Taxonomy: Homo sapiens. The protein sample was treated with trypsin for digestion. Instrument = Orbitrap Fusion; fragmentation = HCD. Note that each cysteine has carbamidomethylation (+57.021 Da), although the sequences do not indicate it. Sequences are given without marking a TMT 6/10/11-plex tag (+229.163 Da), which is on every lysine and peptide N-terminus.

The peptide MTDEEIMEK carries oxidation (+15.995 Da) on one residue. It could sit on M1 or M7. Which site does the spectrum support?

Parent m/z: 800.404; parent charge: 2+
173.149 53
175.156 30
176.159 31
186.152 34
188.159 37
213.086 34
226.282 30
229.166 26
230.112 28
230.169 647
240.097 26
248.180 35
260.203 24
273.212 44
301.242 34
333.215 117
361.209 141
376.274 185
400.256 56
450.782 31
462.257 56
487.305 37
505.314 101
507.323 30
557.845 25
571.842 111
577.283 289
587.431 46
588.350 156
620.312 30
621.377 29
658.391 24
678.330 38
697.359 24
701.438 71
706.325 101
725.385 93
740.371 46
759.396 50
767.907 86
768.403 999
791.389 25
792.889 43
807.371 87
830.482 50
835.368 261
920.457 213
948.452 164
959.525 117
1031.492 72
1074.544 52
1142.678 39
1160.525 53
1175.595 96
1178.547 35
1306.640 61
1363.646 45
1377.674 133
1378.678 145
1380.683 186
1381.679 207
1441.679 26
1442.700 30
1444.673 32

What is seen for b3+ at 577.283, b5+ at 835.368 and b6+ at 948.452 fits M7 and does not fit M1. So it is M7: MTDEEIM(+15.99)EK.

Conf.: 99%
Peak assignments:
- 768.403: parent-CH4SO++
- 230.169: tag ion
- 577.283: b3+
- 835.368: b5+
- 920.457: a6+
- 376.274: y1+
- 948.452: b6+
- 588.350: y3-CH4SO+
- 361.209: b1+
- 959.525: y6-CH4SO+
- 333.215: a1+
- 505.314: y2+
- 706.325: b4+
- 1175.595: y8-CH4SO+
- 807.371: a5+
- 1031.492: b7-CH4SO+
- 701.438: y4-CH4SO+
- 462.257: b2+
- 1160.525: b8-CH4SO+
- 1074.544: y7-CH4SO+
- 830.482: y5-CH4SO+
- 678.330: a4+
- 487.305: y2-H2O+
- 791.389: parent-H2O++